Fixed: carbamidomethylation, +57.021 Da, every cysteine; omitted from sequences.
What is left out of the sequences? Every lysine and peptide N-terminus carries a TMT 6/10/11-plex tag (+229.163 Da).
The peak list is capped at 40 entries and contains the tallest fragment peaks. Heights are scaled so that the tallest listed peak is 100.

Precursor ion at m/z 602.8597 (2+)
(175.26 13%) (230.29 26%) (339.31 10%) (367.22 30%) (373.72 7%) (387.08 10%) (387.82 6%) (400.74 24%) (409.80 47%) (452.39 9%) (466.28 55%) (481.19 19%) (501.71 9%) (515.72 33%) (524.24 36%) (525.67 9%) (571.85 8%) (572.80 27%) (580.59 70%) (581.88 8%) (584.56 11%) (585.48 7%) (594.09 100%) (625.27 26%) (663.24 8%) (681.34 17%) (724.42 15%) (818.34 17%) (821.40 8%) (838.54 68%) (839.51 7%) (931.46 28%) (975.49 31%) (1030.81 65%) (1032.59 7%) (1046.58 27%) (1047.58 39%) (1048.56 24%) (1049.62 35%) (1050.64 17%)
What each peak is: 175.26 y1, 387.08 y3, 524.24 y4, 625.27 y5, 724.42 y6, 838.54 y7, 367.22 b1, 481.19 b2, 580.59 b3, 681.34 b4, 818.34 b5, 409.80 b5++, 931.46 b6, 466.28 b6++, 1030.81 b7, 515.72 b7++, 821.40 y7-NH3, 663.24 b4-H2O, 339.31 a1, 594.09 parent-H2O++, 839.51 y7 iso1
First choice: HNVTHLVR
Confidence in the match: secure
Calculated monoisotopic mass: 1203.7039 Da
Source protein: Uncharacterized protein (PAPYR_3951, A0ABQ8UM56)
Residues: 19-26
Species: Paratrimastix pyriformis
Measured neutral mass: 1203.705 Da

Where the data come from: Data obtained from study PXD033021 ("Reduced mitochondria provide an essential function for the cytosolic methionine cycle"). The sample material stems from Paratrimastix pyriformis. The digestion used trypsin. MS2 spectra: CID, acquired on Orbitrap Fusion. Expect fragment mass errors of up to 0.5 m/z.